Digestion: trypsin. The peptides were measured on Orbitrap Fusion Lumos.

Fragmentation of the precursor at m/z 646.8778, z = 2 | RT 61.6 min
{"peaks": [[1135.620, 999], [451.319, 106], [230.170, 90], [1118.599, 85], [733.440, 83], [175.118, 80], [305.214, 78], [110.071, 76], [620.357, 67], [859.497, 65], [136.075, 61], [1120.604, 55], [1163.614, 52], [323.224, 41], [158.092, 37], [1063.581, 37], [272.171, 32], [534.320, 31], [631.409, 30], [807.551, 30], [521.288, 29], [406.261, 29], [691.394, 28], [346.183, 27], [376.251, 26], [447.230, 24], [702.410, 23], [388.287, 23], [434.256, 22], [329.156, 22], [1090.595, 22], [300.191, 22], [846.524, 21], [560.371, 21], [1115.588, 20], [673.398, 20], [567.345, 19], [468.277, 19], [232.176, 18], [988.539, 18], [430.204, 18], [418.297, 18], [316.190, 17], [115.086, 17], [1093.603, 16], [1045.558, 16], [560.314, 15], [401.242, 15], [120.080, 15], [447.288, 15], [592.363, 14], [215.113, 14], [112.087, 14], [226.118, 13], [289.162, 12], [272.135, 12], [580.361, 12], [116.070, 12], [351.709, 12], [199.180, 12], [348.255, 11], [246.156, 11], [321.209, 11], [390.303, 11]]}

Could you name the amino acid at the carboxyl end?
Arginine, symbol R.

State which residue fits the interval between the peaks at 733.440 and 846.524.
The step is 113.084; leucine or isoleucine (L/I) has residue mass 113.084 and matches it.

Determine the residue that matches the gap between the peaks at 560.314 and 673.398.
It works out to 113.084, which fits leucine or isoleucine (L/I) (residue mass 113.084).

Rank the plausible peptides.
(tmtpro)-ESVLITGGGR, 99%

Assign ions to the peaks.
112.087 is Imm-R-NH3, 158.092 is y1-NH3, 175.118 is y1, 215.113 is y2-NH3, 272.135 is y3-NH3, 289.162 is y3, 300.191 is internal SVL, 305.214 is whole tag, 329.156 is y4-NH3, 346.183 is y4, 406.261 is a1, 430.204 is y5-NH3, 434.256 is b1, 447.230 is y5, 521.288 is b2, 560.314 is y6, 592.363 is a3, 620.357 is b3, 673.398 is y7, 733.440 is b4, 846.524 is b5, 859.497 is y9